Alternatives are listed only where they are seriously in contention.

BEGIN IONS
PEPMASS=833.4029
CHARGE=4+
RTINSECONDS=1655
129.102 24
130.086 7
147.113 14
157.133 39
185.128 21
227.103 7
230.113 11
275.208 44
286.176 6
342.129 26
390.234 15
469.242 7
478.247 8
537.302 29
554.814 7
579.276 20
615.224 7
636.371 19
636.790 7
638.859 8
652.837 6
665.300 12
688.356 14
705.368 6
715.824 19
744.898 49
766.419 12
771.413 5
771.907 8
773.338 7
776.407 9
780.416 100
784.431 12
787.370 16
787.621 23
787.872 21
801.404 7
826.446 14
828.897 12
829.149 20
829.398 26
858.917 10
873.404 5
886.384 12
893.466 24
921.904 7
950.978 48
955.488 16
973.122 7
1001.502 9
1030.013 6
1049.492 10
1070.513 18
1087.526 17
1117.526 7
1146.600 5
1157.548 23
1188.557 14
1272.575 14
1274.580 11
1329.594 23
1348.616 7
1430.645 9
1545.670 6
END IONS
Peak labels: 147.113 (y1), 275.208 (y2), 390.234 (y3), 537.302 (y4), 636.371 (y5), 826.446 (y6), 955.488 (y7), 478.247 (y7(2+)), 1070.513 (y8), 1157.548 (y9), 579.276 (y9(2+)), 1272.575 (y10), 636.790 (y10(2+)), 1329.594 (y11), 665.300 (y11(2+)), 1430.645 (y12), 715.824 (y12(2+)), 1545.670 (y13), 773.338 (y13(2+)), 886.384 (y15(2+)), 921.904 (y16(2+)), 873.404 (y24(3+)), 973.122 (y27(3+)), 1049.492 (y29(3+)), 787.370 (y29(4+)), 185.128 (b2), 286.176 (b3), 784.431 (b8), 554.814 (b11(2+)), 638.859 (b13(2+)), 744.898 (b15(2+)), 780.416 (b16(2+)), 893.466 (b18(2+)), 950.978 (b19(2+)), 1001.502 (b20(2+)), 1030.013 (b21(2+)), 1087.526 (b22(2+)), 1188.557 (b24(2+)), 129.102 (y1-18), 130.086 (y1-17), 469.242 (y7-18(2+)), 766.419 (b8-18), 771.413 (b16-18(2+)), 771.907 (b16-17(2+)), 157.133 (a2), 828.897 (prec-18(4+)), 829.149 (prec-17(4+)), 227.103 (int. PE), 230.113 (int. TQ), 342.129 (int. PED), 615.224 (int. PEDTGD), 787.621 (y29(4+) M+1), 787.872 (y29(4+) M+2), 829.398 (prec-17(4+) M+1)
Peptide candidates:
1. AITQGNKAPARPAPDAPEDTGDSDEW(kyn)VFDKK [90%]
Modified residues: oxidation to kynurenine on W26; Chemical formula: C143H220N40O52; Calculated monoisotopic mass: 3329.5800 Da; Mass error: +0.7 ppm; Share of listed intensity explained: 92%; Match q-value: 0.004; Species: Homo sapiens; Neutral mass: 3329.582 Da; Order not shown by the fragments: A1-I2, G5-K7, P9-R11, P12-A13, P14-D15, P17-E18

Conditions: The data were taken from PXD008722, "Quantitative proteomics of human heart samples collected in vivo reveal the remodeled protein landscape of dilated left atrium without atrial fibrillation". The sample was taken from Homo sapiens. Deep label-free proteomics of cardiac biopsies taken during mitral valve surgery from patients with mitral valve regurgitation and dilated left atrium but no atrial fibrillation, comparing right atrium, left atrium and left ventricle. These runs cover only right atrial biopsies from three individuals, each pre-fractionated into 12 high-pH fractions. Recorded for this sample: material: right atrium biopsy; clinical group: mitral valve regurgitation; fraction: 10. Digested with trypsin. Peptides were fragmented with HCD and the spectra were recorded on Q Exactive.